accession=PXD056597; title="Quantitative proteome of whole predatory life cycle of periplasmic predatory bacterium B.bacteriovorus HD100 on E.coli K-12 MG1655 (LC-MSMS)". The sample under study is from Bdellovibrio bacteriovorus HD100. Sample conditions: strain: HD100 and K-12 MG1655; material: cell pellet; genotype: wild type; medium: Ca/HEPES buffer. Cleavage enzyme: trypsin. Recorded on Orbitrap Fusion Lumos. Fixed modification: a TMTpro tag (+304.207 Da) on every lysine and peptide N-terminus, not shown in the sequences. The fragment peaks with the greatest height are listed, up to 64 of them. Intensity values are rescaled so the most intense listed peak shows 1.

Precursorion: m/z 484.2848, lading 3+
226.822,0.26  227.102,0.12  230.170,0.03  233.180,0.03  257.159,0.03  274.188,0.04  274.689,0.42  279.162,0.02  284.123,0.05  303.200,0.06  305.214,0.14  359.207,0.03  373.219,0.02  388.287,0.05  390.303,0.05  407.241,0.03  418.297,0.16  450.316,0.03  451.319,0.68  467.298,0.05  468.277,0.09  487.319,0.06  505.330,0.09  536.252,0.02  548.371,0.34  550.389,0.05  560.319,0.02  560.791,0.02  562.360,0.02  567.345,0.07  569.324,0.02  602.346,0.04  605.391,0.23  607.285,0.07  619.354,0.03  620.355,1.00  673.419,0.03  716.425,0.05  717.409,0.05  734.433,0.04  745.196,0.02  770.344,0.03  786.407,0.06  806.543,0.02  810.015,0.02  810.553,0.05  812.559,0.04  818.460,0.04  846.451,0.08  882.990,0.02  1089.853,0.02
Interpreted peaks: y1 +K 451.319, y2 +P 548.371, y2(2+) 274.689, y3 +G 605.391, y3(2+) 303.200, y4 +E 734.433, b1 +L 418.297, b2 +S 505.330, b3 +D 620.355, b4 +P 717.409, b5 +E 846.451, y4-18 716.425, y4-17(2+) 359.207, y5-18(2+) 407.241, b2-18 487.319, b3-18 602.346, a1 390.303, a5 818.460, int. PE 227.102, int. PEG 284.123, tag ion 305.214
Candidates:
1) LSDPEGPK (0.99)
Mods: only the fixed ones; Elemental formula: C52[13C]14H109N11[15N]4O20; Calculated mass: 1449.8324 Da; Matched intensity: 75%; Bonds covered: 7 of 7; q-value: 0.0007; Source protein: Membrane-bound lytic murein transglycosylase D (mltD, Q6MNV5); Residues: 45-52; Species: Bdellovibrio bacteriovorus; Neutral mass: 1449.833 Da; Order not shown by the fragments: none